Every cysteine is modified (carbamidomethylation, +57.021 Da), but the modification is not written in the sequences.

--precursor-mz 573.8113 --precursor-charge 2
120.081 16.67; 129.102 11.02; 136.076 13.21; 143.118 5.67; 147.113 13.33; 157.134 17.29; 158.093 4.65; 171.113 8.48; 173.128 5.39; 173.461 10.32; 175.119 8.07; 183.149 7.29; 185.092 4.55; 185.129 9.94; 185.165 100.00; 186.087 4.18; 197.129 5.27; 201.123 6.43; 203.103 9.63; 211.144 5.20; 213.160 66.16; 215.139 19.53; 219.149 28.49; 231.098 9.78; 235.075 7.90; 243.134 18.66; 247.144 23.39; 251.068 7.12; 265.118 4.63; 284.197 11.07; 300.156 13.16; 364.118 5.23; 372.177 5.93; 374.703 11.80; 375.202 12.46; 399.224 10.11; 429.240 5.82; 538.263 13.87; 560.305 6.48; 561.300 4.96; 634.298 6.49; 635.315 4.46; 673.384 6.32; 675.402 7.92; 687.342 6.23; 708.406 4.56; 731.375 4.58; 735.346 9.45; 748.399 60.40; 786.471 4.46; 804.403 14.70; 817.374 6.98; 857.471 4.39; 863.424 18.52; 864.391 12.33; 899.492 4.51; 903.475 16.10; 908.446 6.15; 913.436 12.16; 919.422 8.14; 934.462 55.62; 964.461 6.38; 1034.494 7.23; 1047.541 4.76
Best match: VLADPIYNNK, 0.50 / VLADPLYNNK, 0.50
These differ only by I and L, which have the same mass.
Ions assigned for the first candidate: [(129.102, "y1-H2O"), (136.076, "imm Y"), (147.113, "y1"), (157.134, "LA-CO internal"), (183.149, "PI-CO internal"), (185.129, "LA internal"), (185.165, "a2"), (211.144, "PI internal"), (213.160, "b2"), (284.197, "b3"), (300.156, "LAD internal"), (374.703, "y6^2"), (375.202, "y3"), (399.224, "b4"), (538.263, "y4"), (731.375, "y6-NH3"), (748.399, "y6"), (863.424, "y7"), (934.462, "y8"), (1047.541, "y9")]

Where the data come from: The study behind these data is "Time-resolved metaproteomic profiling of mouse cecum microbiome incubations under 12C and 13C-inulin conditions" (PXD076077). Mouse cecal microbial communities were incubated anaerobically in diluted medium with inulin, either unlabeled or uniformly 13C-labeled, to trace substrate assimilation into proteins by proteomic stable isotope probing. Samples were taken over a 24-hour time course (0–24 h) with biological replicates and analysed by label-free metaproteomics. The peptides result from digestion with trypsin. The measurements used Orbitrap Fusion as the mass spectrometer and HCD for fragmentation.